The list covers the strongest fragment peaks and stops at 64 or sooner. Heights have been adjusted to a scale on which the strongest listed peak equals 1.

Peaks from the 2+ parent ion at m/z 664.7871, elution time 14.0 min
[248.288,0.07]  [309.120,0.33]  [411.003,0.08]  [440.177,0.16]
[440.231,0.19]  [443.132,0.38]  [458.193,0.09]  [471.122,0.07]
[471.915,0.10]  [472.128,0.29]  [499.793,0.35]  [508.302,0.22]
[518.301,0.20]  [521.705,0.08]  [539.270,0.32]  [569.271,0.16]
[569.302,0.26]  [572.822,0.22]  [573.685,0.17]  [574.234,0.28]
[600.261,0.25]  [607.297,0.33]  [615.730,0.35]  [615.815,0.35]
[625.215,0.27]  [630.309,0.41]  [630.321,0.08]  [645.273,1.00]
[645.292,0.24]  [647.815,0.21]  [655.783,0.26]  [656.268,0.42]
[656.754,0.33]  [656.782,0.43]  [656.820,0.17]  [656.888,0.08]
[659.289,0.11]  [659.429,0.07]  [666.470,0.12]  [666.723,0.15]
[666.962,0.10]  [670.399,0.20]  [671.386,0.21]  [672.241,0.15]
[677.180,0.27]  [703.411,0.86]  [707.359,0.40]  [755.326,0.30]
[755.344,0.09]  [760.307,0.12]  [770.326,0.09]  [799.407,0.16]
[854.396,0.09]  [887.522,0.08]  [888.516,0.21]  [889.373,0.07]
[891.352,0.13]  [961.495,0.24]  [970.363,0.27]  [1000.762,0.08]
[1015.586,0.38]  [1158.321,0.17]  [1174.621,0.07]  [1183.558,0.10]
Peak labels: 645.273 (y(5)); 656.268 (precursor-NH3 2+); 755.326 (b(7)); 574.234 (y(4)); 655.783 (precursor-H2O 2+); 440.231 (b(4)); 569.271 (b(5)); 760.307 (y(6)); 854.396 (b(8))
Proposed peptide: PRDAEDAVY(ph)GR
Confidence: very strong, 98%
Lower-ranked matches: -
Chemical formula: C52H82N17O22P
Monoisotopic mass: 1327.5558 Da
Matched intensity: 20%
Protein match: Serine/arginine-rich splicing factor 1 (SRSF1, Q07955)
Protein positions: 64-74
Protein's organism: Homo sapiens

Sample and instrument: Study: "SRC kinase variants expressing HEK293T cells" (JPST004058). Species of origin: Homo sapiens. Conditions of this sample: strain: HEK293T; material: cell lysate; extract: TiO2 phosphopeptide enrichment. Proteolysis was carried out with trypsin.